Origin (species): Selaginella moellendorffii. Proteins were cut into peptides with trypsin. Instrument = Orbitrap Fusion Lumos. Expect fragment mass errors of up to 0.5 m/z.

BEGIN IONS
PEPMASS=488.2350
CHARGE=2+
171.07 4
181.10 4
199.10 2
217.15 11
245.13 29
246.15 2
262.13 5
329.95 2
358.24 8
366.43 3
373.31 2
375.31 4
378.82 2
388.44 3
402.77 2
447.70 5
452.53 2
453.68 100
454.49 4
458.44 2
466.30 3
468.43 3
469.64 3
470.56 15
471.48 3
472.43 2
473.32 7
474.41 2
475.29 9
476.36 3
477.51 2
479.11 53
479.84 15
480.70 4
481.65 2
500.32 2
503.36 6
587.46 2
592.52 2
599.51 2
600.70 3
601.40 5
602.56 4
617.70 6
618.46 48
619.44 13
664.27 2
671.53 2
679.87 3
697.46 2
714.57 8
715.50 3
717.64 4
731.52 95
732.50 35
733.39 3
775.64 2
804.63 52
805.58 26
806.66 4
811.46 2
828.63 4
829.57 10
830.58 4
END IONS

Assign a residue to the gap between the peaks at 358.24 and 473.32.
Delta = 115.08; match: aspartate (D) (residue mass 115.03).

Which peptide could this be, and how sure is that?
1. DELDQLDK, very strong

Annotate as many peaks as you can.
a2 217.15, b2 245.13, b3 358.24, y3 375.31, b4 473.32, b4 isotope 474.41, precursor-H2O++ 479.11, y4 503.36, y5 618.46, y5 isotope 619.44, b6-NH3 697.46, b6 or y6-NH3 714.57, y6 731.52, y6 isotope 732.50, b7-H2O 811.46, b7 829.57, b7 isotope 830.58

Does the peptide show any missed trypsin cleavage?
None.

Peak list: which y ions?
y3, y4, y5 and y6.

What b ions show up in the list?
b2, b3, b4 and b7.